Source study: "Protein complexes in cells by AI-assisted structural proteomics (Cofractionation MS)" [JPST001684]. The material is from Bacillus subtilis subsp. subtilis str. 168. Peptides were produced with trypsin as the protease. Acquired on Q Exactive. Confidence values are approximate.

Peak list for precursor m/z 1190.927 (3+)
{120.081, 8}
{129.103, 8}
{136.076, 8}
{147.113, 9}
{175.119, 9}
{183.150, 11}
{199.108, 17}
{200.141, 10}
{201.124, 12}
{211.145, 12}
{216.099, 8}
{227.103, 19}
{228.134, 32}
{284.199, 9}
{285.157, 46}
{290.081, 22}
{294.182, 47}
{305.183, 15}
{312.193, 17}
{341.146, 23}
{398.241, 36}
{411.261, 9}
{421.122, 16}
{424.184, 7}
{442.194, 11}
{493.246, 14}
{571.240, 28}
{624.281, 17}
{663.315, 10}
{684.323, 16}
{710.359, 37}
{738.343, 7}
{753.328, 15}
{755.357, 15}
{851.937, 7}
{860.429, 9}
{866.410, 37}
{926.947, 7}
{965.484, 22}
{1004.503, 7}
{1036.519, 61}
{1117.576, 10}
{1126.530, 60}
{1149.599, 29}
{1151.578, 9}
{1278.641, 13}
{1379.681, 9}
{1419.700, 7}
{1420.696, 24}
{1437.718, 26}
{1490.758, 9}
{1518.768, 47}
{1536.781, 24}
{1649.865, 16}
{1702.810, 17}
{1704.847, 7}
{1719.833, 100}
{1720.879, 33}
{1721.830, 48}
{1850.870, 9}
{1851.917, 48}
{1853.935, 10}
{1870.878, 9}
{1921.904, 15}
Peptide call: TGGNFNN[+0.9840]HIGLPLTVLAMPENTEIAVLEMGMSAK
Confidence: low
Alternatives: TGGNFN[+0.9840]NHIGLPLTVLAMPENTEIAVLEMGMSAK - very low; TGGN[+0.9840]FNNHIGLPLTVLAMPENTEIAVLEMGMSAK - very low
These differ only in where the modification sits.
Protein: UDP-N-acetylmuramoyl-tripeptide--D-alanyl-D-alanine ligase (murF, P96613); Location: 137-170; Species: Bacillus subtilis; Measured neutral mass: 3569.759 Da
Peak assignments, taking the likeliest candidate:
120.081: immonium F
129.103: y1-H2O
147.113: y1
183.150: internal LP-CO
199.108: internal PE-CO
200.141: y2-H2O
201.124: y2-NH3
211.145: internal LP
216.099: b3
227.103: internal PE
284.199: internal IGL
294.182: internal PLT-H2O
305.183: y3
312.193: internal PLT
341.146: internal PEN
411.261: internal PLTV
442.194: internal PENT
493.246: y5
571.240: internal PENTE
624.281: y6
684.323: internal PENTEI
710.359: b14-H2O++
753.328: y7
851.937: b17-H2O++
860.429: y16++
866.410: y8
965.484: y9
1036.519: y10
1126.530: b11
1149.599: y11
1278.641: y12
1379.681: y13
1419.700: b14-H2O
1420.696: b14-NH3
1437.718: b14
1490.758: y28++
1518.768: b15-H2O
1536.781: b15
1649.865: b16
1702.810: y16-NH3
1719.833: y16
1720.879: b17
1850.870: y17
1851.917: b18
1921.904: y18